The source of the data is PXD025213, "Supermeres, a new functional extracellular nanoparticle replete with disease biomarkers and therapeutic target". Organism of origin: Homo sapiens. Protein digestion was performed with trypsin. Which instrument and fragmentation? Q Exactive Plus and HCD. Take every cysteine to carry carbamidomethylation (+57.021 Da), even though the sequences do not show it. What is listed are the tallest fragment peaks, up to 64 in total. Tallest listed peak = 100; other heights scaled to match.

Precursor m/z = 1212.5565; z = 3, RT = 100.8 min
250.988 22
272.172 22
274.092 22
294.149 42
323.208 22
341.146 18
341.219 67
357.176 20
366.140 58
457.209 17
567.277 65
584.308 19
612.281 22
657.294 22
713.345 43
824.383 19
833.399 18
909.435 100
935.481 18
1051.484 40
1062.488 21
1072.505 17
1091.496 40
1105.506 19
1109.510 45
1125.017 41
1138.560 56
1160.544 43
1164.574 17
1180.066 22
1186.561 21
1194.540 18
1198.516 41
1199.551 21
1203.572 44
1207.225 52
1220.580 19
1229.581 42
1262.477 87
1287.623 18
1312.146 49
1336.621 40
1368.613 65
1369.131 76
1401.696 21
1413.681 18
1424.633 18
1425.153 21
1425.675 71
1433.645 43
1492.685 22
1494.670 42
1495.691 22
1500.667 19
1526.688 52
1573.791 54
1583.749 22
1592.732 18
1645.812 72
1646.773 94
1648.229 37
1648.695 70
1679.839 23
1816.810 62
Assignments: 294.149 (y2); 323.208 (b3-H2O); 341.219 (b3); 357.176 (internal INE); 457.209 (y3); 567.277 (b5-NH3); 584.308 (b5); 657.294 (y5); 1051.484 (y18++); 1125.017 (y19++); 1262.477 (y10); 1369.131 (y23++); 1424.633 (y24-H2O++); 1433.645 (y24++); 1494.670 (y26-CH4SO++); 1526.688 (y26++); 1648.229 (y28++); 1816.810 (y16)
Peptide matches:
  QVINEGEEPEN(deam)FFWVGIGAQKPYDDDAEYM(ox)K, probability 60%
  QVINEGEEPENFFWVGIGAQKPYDDDAEYM(ox)K with an M+1 precursor, probability 25%
Protein match: Protein flightless-1 homolog (FLII, Q13045); Location: 1132-1162; Species: Homo sapiens